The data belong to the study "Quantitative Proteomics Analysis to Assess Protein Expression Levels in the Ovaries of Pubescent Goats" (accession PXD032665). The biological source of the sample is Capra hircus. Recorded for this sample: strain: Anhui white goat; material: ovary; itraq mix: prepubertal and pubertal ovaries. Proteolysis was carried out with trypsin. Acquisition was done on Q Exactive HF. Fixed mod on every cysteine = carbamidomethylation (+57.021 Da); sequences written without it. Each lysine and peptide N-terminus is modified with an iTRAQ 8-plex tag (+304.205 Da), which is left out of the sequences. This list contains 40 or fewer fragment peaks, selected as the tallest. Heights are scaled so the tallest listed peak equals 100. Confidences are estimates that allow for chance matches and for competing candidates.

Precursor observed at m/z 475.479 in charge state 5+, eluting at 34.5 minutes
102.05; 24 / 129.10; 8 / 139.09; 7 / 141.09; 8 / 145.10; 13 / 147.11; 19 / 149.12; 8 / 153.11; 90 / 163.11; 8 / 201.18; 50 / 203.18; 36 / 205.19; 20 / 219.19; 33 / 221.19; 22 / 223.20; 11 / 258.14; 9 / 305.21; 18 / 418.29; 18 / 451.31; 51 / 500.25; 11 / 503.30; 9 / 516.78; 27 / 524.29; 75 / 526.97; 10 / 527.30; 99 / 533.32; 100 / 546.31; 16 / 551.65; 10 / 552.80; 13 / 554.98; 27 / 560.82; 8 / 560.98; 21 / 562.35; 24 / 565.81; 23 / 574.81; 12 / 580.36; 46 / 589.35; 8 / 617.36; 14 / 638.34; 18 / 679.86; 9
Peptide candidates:
1. LDLRDDKDTIEK, probability 0.99
Elemental formula: C82[13C]21H177N26[15N]3O33 | Calculated mass: 2372.3679 Da | Matched intensity: 43% | Bonds covered: 7 of 11 | Order not fixed by the main ion series: L3-D6, K7-D8
Explained peaks: y1 = 451.31, y2 = 580.36, b1 = 418.29, b2 = 533.32, b6²⁺ = 516.78, b8³⁺ = 527.30, b9³⁺ = 560.98, y2-H2O = 562.35, internal-DLRD = 500.25, imm(E) = 102.05, tag ion = 305.21